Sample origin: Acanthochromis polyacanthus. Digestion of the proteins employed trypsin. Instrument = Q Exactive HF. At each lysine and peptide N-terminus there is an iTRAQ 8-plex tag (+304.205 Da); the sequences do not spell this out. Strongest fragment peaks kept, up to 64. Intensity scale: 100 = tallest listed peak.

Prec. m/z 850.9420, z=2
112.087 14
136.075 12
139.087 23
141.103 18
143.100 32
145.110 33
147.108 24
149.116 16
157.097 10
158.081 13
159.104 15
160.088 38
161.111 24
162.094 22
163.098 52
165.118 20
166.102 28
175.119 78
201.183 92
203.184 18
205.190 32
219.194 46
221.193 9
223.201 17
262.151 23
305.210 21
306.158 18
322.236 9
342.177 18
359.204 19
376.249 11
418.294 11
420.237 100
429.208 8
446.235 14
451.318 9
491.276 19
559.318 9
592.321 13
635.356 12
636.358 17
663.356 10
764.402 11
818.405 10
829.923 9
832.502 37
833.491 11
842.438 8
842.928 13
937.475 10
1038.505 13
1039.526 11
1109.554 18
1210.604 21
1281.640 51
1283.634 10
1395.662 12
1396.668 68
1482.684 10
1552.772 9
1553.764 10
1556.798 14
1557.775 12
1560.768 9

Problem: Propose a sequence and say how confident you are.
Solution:
* DATATYSQLSPSR	99%

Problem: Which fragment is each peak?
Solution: 175.119 is y1, 262.151 is y2, 359.204 is y3, 446.235 is y4, 559.318 is y5, 937.475 is y8, 1038.505 is y9, 1109.554 is y10, 1210.604 is y11, 1281.640 is y12, 420.237 is b1, 491.276 is b2, 592.321 is b3, 663.356 is b4, 764.402 is b5, 342.177 is y3-NH3, 429.208 is y4-NH3, 842.438 is precursor-NH3²⁺, 112.087 is Imm-R-NH3, 136.075 is Imm-Y, 305.210 is whole tag

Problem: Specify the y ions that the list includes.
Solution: y1, y2, y3, y4, y5, y8, y9, y10, y11 and y12.

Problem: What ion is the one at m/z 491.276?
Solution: m/z 491.276 is identified as b2, representing the first 2 residues (DA), charge 1+.